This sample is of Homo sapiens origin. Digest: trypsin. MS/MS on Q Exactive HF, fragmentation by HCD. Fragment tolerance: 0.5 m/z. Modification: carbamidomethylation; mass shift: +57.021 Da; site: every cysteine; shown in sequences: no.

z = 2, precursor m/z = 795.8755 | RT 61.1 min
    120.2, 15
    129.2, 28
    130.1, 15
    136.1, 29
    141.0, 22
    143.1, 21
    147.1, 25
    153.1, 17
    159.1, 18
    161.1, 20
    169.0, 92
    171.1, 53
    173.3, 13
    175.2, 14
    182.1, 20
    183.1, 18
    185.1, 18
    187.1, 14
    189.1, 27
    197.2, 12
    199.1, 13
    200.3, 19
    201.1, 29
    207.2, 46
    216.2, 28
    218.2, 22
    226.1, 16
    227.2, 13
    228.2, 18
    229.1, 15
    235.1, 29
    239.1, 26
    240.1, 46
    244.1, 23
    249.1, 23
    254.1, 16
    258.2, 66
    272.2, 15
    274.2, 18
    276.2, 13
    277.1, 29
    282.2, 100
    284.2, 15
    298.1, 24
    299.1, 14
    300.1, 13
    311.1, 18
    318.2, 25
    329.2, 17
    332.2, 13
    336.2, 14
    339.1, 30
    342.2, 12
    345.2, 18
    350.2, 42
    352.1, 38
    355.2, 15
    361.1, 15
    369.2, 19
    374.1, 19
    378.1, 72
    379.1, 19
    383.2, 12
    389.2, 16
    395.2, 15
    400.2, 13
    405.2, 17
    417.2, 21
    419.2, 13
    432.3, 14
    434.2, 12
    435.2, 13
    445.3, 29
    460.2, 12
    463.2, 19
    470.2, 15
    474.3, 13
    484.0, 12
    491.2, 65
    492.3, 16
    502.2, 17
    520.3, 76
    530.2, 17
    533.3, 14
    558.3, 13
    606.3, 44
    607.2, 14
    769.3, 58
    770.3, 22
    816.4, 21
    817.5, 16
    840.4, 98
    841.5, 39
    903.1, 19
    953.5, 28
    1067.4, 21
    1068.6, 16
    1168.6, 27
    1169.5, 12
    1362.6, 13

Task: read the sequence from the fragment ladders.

The 2+ precursor at m/z 795.8755 corresponds to a neutral mass of 1589.736 Da.

Here is the y series, read from the C-terminus and starting from water plus a proton (19.018):
y1 147.1: +128.1 = K/Q
y2 218.2: +71.1 = A
y3 378.1: +159.9 = C(+57.02)
y4 491.2: +113.1 = L/I
y5 606.3: +115.1 = D
y6 769.3: +163.0 = Y
y7 840.4: +71.1 = A
y8 953.5: +113.1 = L/I
y9 1067.4: +113.9 = N
y10 1168.6: +101.2 = T
The gap from the last y ion to the whole peptide (MH+) is 422.1, which corresponds to a gap (residues unknown)

Reading the b ions from the N-terminus, with a proton (1.007) as the start:
b2 189.1: +188.1 = a gap, perhaps G + M, or S + T
b3 276.2: +87.1 = S

Joining the ladders at b 276.2 and y 1168.6: 147.0 = F

Sequence with mass gaps: <gap 188.1>SFTNLAYDLCA(K/Q). L is written for L/I.

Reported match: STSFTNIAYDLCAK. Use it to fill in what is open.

The gap of 188.1 is ST, calculated 188.080.
Whole peptide: calculated 1589.740 Da, measured 1589.736.

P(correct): 99%
Assigned peaks: 136.1: Y immonium, 147.1: y1, 161.1: a2, 171.1: b2-H2O, 189.1: b2, 201.1: y2-NH3, 218.2: y2, 258.2: b3-H2O, 276.2: b3, 361.1: y3-NH3, 378.1: y3, 379.1: y3 isotope, 395.2: a4, 405.2: b4-H2O, 474.3: y4-NH3, 491.2: y4, 492.3: y4 isotope, 606.3: y5, 607.2: y5 isotope, 769.3: y6, 770.3: y6 isotope, 840.4: y7, 841.5: y7 isotope, 953.5: y8, 1067.4: y9, 1068.6: y9 isotope, 1168.6: y10, 1169.5: y10 isotope